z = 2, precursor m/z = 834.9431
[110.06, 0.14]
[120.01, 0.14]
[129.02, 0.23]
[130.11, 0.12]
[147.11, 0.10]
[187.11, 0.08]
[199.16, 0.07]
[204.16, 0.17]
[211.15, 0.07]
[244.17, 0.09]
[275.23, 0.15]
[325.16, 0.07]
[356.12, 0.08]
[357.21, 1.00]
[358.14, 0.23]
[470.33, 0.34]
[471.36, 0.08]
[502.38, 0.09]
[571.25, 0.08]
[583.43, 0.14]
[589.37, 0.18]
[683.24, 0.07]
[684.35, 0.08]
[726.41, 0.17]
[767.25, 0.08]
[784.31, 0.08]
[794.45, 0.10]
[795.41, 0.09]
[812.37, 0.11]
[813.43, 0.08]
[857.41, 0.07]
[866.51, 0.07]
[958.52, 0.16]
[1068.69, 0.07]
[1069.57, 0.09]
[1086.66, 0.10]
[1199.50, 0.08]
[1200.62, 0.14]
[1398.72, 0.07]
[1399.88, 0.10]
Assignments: 147.11 y1 | 357.21 y3 | 470.33 y4 | 571.25 y5 | 857.41 y8 | 684.35 b6 | 812.37 b7 | 1199.50 b11 | 129.02 y1-18 | 794.45 b7-18 | 866.51 b8-17 | 784.31 a7 | 358.14 y3 isotope | 471.36 y4 isotope
Rank 1: QEPEAEKASQTIPLK, 90%
Calculated mass: 1667.8730 Da; Precursor mass error: -0.8 ppm; Share of listed intensity explained: 48%; Cleavages seen: 6 of 14; From protein: Organic anion transporter 3 (Slc22a8, O88909); Location: 519-533; Organism: Mus musculus; Neutral mass: 1667.872 Da; Stretches of unproven order: Q1-E6, A8-Q10, P13-L14

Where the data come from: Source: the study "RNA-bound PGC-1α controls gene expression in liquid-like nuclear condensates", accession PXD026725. The sample under study is from Mus musculus. Enzymatic digestion was performed using trypsin. Fragments were measured at unit resolution, so match them within 0.5 m/z.